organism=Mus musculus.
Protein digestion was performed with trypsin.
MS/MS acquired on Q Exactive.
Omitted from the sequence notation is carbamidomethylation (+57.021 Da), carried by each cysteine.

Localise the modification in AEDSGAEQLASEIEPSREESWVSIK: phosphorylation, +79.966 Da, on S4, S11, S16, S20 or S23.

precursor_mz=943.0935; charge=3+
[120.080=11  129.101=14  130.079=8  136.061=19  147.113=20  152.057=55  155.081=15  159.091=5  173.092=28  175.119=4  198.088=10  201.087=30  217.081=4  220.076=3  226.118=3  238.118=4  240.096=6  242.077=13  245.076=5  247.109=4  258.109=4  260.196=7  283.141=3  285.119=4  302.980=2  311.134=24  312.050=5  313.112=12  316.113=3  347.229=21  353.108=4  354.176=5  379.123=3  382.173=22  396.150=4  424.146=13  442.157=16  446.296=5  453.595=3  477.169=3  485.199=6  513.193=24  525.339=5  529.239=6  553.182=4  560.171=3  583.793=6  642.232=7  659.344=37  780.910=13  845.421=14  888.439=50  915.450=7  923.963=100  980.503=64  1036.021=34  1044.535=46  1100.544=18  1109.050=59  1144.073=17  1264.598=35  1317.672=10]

Result: site S4, AEDS[+79.9663]GAEQLASEIEPSREESWVSIK. With the modification on S4 there is a fit to y16++ at 923.963, y17++ at 980.503 and y19++ at 1109.050; with it on S11 there is not. Placement on S4 fits y16++ at 923.963, y17++ at 980.503 and y19++ at 1109.050; placement on S16 does not. Putting the modification on S4 matches y16++ at 923.963, y17++ at 980.503 and y19++ at 1109.050; putting it on S20 does not.

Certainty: 0.99
Fragment assignments: 147.113 -> y1, 260.196 -> y2, 347.229 -> y3, 446.296 -> y4, 1317.672 -> y11, 659.344 -> y11++, 888.439 -> y15++, 923.963 -> y16++, 980.503 -> y17++, 1044.535 -> y18++, 1109.050 -> y19++, 201.087 -> b2, 316.113 -> b3, 129.101 -> y1-H2O, 915.450 -> y16-NH3++, 1036.021 -> y18-NH3++, 1100.544 -> y19-NH3++, 442.157 -> b5-H3PO4, 513.193 -> b6-H3PO4, 642.232 -> b7-H3PO4, 173.092 -> a2, 217.081 -> int(SE), 240.096 -> int(EQ-H2O), 245.076 -> int(ED), 258.109 -> int(EQ), 159.091 -> Imm-W